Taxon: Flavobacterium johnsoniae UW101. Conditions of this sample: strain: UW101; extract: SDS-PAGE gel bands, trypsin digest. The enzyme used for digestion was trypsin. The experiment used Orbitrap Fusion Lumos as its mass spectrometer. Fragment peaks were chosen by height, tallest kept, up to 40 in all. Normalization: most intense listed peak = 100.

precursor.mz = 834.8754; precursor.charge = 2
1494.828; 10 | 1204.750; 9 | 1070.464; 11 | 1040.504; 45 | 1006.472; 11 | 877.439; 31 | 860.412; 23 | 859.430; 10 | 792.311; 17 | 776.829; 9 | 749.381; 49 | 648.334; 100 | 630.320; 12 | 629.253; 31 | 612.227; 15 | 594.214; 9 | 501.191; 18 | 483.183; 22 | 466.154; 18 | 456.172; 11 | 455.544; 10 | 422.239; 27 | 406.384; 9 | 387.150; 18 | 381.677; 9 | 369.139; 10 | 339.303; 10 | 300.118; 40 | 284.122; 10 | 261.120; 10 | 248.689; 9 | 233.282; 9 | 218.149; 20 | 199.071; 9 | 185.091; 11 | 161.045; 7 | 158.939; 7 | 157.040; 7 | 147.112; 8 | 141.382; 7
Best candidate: (+26)-TGDSNQYQTPEGFAK
Posterior probability: 90%
Modified residues: an acetaldehyde adduct on the N-terminus; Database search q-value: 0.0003; Observed mass: 1667.736 Da; Residues the ladder does not order: T1-G2, P10-E11, G12-F13
Assignments:
1494.828; 10 (unassigned) | 1204.750; 9 (unassigned) | 1070.464; 11 (unassigned) | 1040.504; 45 (y9+) | 1006.472; 11 (unassigned) | 877.439; 31 (y8+) | 860.412; 23 (y8-NH3+) | 859.430; 10 (y8-H2O+) | 792.311; 17 (b7+) | 776.829; 9 (unassigned) | 749.381; 49 (y7+) | 648.334; 100 (y6+) | 630.320; 12 (y6-H2O+) | 629.253; 31 (b6+) | 612.227; 15 (b6-NH3+) | 594.214; 9 (unassigned) | 501.191; 18 (b5+) | 483.183; 22 (b5-H2O+) | 466.154; 18 (unassigned) | 456.172; 11 (unassigned) | 455.544; 10 (unassigned) | 422.239; 27 (y4+) | 406.384; 9 (unassigned) | 387.150; 18 (b4+) | 381.677; 9 (unassigned) | 369.139; 10 (b4-H2O+) | 339.303; 10 (unassigned) | 300.118; 40 (b3+) | 284.122; 10 (internal PEG) | 261.120; 10 (unassigned) | 248.689; 9 (unassigned) | 233.282; 9 (unassigned) | 218.149; 20 (y2+) | 199.071; 9 (unassigned) | 185.091; 11 (b2+) | 161.045; 7 (unassigned) | 158.939; 7 (unassigned) | 157.040; 7 (unassigned) | 147.112; 8 (y1+) | 141.382; 7 (unassigned)